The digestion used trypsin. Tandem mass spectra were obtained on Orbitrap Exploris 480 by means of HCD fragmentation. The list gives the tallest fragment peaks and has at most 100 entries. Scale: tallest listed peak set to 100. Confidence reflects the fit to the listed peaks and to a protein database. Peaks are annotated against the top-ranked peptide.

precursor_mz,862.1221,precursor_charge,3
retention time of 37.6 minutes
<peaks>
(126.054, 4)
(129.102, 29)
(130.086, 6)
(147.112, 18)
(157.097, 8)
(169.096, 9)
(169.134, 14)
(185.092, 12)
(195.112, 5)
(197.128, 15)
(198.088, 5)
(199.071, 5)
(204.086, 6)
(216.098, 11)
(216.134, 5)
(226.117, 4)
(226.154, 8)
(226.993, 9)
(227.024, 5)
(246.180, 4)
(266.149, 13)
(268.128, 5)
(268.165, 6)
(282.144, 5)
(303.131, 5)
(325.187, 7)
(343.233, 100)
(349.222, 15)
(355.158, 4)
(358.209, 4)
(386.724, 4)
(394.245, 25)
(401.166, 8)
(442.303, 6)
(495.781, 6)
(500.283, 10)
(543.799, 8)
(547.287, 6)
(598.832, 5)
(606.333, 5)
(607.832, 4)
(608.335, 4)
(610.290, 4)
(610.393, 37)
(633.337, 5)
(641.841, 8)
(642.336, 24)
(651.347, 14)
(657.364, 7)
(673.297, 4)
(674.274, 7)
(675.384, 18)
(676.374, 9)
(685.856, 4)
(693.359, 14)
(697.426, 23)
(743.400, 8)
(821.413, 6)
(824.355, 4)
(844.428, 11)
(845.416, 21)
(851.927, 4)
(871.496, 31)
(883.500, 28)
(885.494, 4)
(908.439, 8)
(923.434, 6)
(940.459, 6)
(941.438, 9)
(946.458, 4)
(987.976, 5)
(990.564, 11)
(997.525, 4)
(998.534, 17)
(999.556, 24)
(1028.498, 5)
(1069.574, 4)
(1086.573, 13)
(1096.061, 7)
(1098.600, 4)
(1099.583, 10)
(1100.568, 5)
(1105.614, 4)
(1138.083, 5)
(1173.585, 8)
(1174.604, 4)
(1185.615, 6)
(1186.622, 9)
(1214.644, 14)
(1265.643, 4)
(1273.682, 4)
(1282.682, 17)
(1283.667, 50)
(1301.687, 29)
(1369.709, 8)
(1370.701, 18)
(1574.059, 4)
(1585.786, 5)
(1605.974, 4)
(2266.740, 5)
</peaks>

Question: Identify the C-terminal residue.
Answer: Residue: lysine (K).

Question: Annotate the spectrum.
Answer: 129.102 y1-H2O+ | 130.086 y1-NH3+ | 147.112 y1+ | 157.097 int PS-CO | 169.096 int PA | 169.134 int PV-CO | 185.092 int PS | 195.112 int PP | 197.128 int PV | 198.088 int QS-H2O | 216.098 int QS | 226.154 b2+ | 246.180 y2+ | 266.149 int PPA | 268.165 int PAV | 282.144 int PPS | 303.131 int SQS | 325.187 int PVQ | 343.233 y3+ | 349.222 y7++ | 386.724 b8++ | 394.245 b4+ | 401.166 int PSTN[Deamidated] | 442.303 y4+ | 500.283 b10++ | 543.799 b11++ | 547.287 int PPAPPS | 598.832 b12-H2O++ | 607.832 b12++ | 608.335 b12++ M+1 | 610.393 y6+ | 633.337 y12-H2O++ | 642.336 y12++ | 651.347 b13++ | 657.364 b7-H2O+ | 674.274 int PSTN[Deamidated]WS | 675.384 b7+ | 685.856 y13++ | 697.426 y7+ | 743.400 b15++ | 871.496 b9+ | 883.500 y8+ | 987.976 b19++ | 998.534 y9+ | 999.556 b10+ | 1069.574 b11-NH3+ | 1086.573 b11+ | 1096.061 y21++ | 1099.583 y10+ | 1186.622 y11+ | 1214.644 b12+ | 1265.643 y12-H2O+ | 1283.667 y12+ | 1301.687 b13+ | 1370.701 y13+ | 1585.786 y15+

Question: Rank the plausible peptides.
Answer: KPPAPPSPVQSQSPSTN[Deamidated]WSPAVPVK 99%

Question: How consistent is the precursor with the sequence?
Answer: Calculated m/z 862.1184 implies an error of +4.3 ppm.